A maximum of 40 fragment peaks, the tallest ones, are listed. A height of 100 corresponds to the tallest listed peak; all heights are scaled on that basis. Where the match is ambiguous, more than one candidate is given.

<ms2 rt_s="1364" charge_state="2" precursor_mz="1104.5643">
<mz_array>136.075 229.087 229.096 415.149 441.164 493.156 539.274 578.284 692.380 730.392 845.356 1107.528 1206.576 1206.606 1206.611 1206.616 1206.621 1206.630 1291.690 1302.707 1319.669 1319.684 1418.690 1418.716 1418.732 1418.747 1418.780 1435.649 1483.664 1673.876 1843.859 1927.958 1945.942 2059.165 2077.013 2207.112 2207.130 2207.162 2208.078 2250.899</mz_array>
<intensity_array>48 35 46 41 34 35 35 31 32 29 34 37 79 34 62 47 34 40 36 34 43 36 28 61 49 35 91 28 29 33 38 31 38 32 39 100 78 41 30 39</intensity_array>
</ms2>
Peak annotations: b11 = 1107.528, b12 +V = 1206.576, b13 +I = 1319.669, b14 +V = 1418.732, b20 = 2077.013, b19-H2O = 1945.942
Best candidate: [Acetyl]-ALNKNHSEGGGVIVNNTESIL (confidence 70%) or ALNK[Acetyl]NHSEGGGVIVNNTESIL (confidence 20%)
The peaks do not settle the modification site.
Source protein: WW domain-binding protein 2 (WBP2, Q969T9) | Protein positions: 2-22 | Species: Homo sapiens | Precursor neutral mass: 2207.114 Da

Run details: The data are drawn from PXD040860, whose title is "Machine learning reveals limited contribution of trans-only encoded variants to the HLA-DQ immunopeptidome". This sample is of Homo sapiens origin. Experimental condition: run type: fraction series; strain: IHW09090; material: HLA-homozygous B lymphoblastoid cells; medium: RPMI with 15% fetal bovine serum and sodium pyruvate; extract: HLA-DQ-bound peptides (SPVL3 antibody affinity eluate); fraction: RP-HPLC fraction 22. The peptides under study were measured in the absence of a protease digestion step. Instrument of acquisition: TripleTOF 5600.